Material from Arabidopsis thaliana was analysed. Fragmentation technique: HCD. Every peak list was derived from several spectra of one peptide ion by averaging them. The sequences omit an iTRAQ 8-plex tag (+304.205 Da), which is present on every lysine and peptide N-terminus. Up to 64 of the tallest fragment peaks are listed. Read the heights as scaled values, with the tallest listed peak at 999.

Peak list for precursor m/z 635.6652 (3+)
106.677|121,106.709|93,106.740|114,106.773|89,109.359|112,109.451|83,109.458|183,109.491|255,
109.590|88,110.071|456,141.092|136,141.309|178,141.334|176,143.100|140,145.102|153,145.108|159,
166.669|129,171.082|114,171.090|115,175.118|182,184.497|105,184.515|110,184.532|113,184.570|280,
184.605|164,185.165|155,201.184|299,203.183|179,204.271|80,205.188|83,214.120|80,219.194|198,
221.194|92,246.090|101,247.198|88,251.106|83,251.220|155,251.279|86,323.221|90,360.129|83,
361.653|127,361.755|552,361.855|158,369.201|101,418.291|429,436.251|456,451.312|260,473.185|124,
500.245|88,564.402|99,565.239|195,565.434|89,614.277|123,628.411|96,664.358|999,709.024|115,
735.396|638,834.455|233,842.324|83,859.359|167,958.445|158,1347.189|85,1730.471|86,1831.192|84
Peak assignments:
ion	m/z
y1 +R	175.118
y3 +HG	369.201
y4 +M	500.245
y5 +N	614.277
y7 +NM	859.359
y8 +V	958.445
b1 +M	436.251
b3 +LD	664.358
b4 +A	735.396
b5 +V	834.455
y7-NH3	842.324
int. NMN	360.129
Imm-H	110.071
Candidates, best first:
  MLDAVLVNMNMHGR (0.99)
Modifications: only the fixed ones | Calculated monoisotopic mass: 1903.9737 Da | Intensity explained: 33% | Bond coverage: 10 of 13 | Source protein: NADPH-dependent oxidoreductase 2-alkenal reductase (AER, Q39172) | Protein positions: 237-250 | Species: Arabidopsis thaliana | Residues the ladder does not order: L2-D3, N8-M9, H12-G13